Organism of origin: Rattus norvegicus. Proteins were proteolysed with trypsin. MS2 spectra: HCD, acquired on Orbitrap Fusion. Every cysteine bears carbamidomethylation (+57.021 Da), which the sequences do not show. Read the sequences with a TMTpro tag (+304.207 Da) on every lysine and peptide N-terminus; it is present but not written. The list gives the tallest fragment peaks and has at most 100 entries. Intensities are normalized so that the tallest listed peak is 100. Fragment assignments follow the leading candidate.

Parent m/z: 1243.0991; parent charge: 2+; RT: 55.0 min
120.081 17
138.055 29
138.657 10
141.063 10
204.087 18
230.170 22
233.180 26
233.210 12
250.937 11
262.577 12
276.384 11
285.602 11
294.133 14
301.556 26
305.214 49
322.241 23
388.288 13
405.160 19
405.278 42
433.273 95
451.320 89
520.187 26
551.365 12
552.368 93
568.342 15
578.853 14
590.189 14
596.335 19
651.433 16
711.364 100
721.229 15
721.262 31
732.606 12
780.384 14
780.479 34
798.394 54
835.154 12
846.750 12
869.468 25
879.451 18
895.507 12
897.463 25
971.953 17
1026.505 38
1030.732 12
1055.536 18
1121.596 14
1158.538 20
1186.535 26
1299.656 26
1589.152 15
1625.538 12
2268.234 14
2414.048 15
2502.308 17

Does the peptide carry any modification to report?
None.

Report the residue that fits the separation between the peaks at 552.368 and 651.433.
The spacing comes out at 99.065. That corresponds to valine (V), residue mass 99.068.

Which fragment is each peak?
451.32 = y1, 552.37 = y2, 651.43 = y3, 780.48 = y4, 895.51 = y5, 1055.54 = y6, 1299.66 = y8, 433.27 = b1, 596.34 = b2, 711.36 = b3, 798.39 = b4, 897.46 = b5, 1026.51 = b6, 1186.54 = b7, 780.38 = b4-H2O, 879.45 = b5-H2O, 405.28 = a1, 568.34 = a2, 869.47 = a5, 1158.54 = a7, 405.16 = internal-CPF, 520.19 = internal-PFCD, 120.08 = immonium F, 305.21 = cleaved tag

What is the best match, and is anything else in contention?
QYDSVECPFCDEVTK (prob. 0.99)

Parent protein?
Cyclin-dependent kinase 9 (Cdk9, Q641Z4), residues 4 to 18.

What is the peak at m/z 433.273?
The annotation at m/z 433.273 is b1, which stands for the first residue (Q), charge 1+.

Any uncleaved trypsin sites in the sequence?
Missed sites: 0.

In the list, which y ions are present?
y1, y2, y3, y4, y5, y6 and y8.